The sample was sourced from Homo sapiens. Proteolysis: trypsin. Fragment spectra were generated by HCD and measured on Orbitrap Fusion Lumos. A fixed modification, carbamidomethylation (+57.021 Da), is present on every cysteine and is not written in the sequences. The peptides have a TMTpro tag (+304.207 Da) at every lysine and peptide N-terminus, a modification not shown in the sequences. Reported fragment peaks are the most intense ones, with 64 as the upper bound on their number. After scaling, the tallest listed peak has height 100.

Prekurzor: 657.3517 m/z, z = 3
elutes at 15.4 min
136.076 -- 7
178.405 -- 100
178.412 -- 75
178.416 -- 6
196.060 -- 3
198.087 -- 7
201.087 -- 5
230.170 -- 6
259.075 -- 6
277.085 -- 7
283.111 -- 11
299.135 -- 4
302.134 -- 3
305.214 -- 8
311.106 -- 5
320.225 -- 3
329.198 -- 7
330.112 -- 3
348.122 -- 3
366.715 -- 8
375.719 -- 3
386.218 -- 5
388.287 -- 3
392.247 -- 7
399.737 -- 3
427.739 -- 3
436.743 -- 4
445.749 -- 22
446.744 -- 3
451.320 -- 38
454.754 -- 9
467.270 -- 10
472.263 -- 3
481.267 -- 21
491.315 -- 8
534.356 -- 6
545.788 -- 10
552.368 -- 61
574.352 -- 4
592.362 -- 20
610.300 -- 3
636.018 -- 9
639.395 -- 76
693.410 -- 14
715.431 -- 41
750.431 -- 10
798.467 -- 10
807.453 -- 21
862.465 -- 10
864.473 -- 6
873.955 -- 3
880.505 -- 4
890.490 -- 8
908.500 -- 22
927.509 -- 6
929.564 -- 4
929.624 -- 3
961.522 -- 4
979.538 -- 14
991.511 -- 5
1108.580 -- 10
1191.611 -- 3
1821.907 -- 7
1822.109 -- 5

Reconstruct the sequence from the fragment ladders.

From precursor m/z 657.3517 and charge 3+, the neutral mass comes to 1969.033 Da.

The y ladder begins at 19.018 (water plus a proton) and is read from the C-terminus:
y1 451.320: +432.302 = K(+304.21)
y2 552.368: +101.048 = T
y3 715.431: +163.063 = Y
y4 862.465: +147.034 = M(+15.99)
y5 991.511: +129.046 = E
Going from the last y ion to the whole peptide (MH+): 978.53 = a gap (residues unknown)

Stepping through the b ions from the N-terminus, beginning from a proton (1.007):
b1 392.247: +391.240 = S with the terminal +304.21
b2 491.315: +99.068 = V
b3 592.362: +101.047 = T
b4 693.410: +101.048 = T
b5 750.431: +57.021 = G
b6 807.453: +57.022 = G
b7 908.500: +101.047 = T
b8 979.538: +71.038 = A
b9 1108.580: +129.042 = E

Assigned peptide SVTTGGTAEM(+15.99)YTK, theoretical mass 1969.032 Da.

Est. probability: 99%
Assigned peaks:
* 136.076 = Y immonium
* 302.134 = int(TAE)
* 305.214 = tag ion
* 330.112 = int(AEM(+15.99)-H2O)
* 348.122 = int(AEM(+15.99))
* 392.247 = b1
* 451.320 = y1
* 491.315 = b2
* 534.356 = y2-H2O
* 552.368 = y2
* 574.352 = b3-H2O
* 592.362 = b3
* 636.018 = precursor-CH4SO+++
* 693.410 = b4
* 715.431 = y3
* 750.431 = b5
* 798.467 = y4-CH4SO
* 807.453 = b6
* 862.465 = y4
* 880.505 = a7
* 890.490 = b7-H2O
* 908.500 = b7
* 927.509 = y5-CH4SO
* 961.522 = b8-H2O
* 979.538 = b8
* 991.511 = y5
* 1108.580 = b9
* 1191.611 = b10-CH4SO